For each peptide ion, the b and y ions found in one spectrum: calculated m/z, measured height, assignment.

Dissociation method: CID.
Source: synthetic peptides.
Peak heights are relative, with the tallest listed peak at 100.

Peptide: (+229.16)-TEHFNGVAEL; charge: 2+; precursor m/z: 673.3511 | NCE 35
[332.182,2] (y3);
[429.719,11] (b5++);
[458.230,50] (b6++);
[460.260,3] (b2);
[488.271,2] (y5);
[507.764,66] (b7++);
[543.282,77] (b8++);
[597.319,11] (b3);
[602.314,3] (y6);
[607.804,100] (b9++);
[744.388,10] (b4);
[749.383,3] (y7);
[858.431,9] (b5);
[886.442,1] (y8);
[915.452,3] (b6);
[1014.521,13] (b7);
[1015.484,7] (y9);
[1085.558,4] (b8)

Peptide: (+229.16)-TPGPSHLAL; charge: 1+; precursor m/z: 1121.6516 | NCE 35
[453.282,1] (y4);
[485.292,2] (b3);
[637.367,5] (y6);
[669.377,4] (b5);
[694.388,2] (y7);
[791.441,100] (y8);
[806.436,18] (b6);
[919.520,30] (b7);
[990.557,35] (b8)

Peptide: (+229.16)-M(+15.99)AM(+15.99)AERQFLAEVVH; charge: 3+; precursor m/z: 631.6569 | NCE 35
[255.145,4] (y2);
[670.339,6] (b9++);
[705.857,8] (b10++);
[770.378,19] (b11++);
[819.913,67] (b12++);
[869.447,100] (b13++)

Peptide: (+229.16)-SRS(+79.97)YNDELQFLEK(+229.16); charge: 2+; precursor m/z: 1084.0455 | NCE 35
[317.202,2] (b1);
[376.276,29] (y1);
[473.303,15] (b2);
[505.318,13] (y2);
[516.721,5] (b6++);
[568.332,1] (y7++);
[581.242,2] (b7++);
[618.402,11] (y3);
[625.845,2] (y8++);
[637.784,8] (b8++);
[640.302,3] (b3);
[701.814,3] (b9++);
[764.398,3] (y10++);
[765.471,14] (y4);
[775.348,5] (b10++);
[803.365,7] (b4);
[831.890,6] (b11++);
[847.897,10] (y11++);
[893.529,23] (y5);
[896.411,100] (b12++);
[917.408,8] (b5);
[925.948,5] (y12++);
[1006.613,35] (y6);
[1032.435,44] (b6);
[1135.656,80] (y7);
[1161.478,6] (b7);
[1250.683,6] (y8);
[1274.562,8] (b8);
[1364.726,7] (y9);
[1402.620,8] (b9);
[1527.789,13] (y10);
[1549.689,6] (b10);
[1662.773,4] (b11);
[1694.788,16] (y11);
[1791.815,9] (b12)

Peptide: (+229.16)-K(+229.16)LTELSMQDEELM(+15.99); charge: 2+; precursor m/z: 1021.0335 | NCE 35
[565.863,4] (b6++);
[587.428,6] (b1);
[695.412,10] (b8++);
[700.512,4] (b2);
[752.926,51] (b9++);
[801.560,4] (b3);
[817.447,24] (b10++);
[881.969,100] (b11++);
[911.349,4] (y7);
[930.602,18] (b4);
[1043.687,8] (b5);
[1130.719,6] (b6);
[1261.759,4] (b7);
[1389.818,4] (b8);
[1504.844,4] (b9)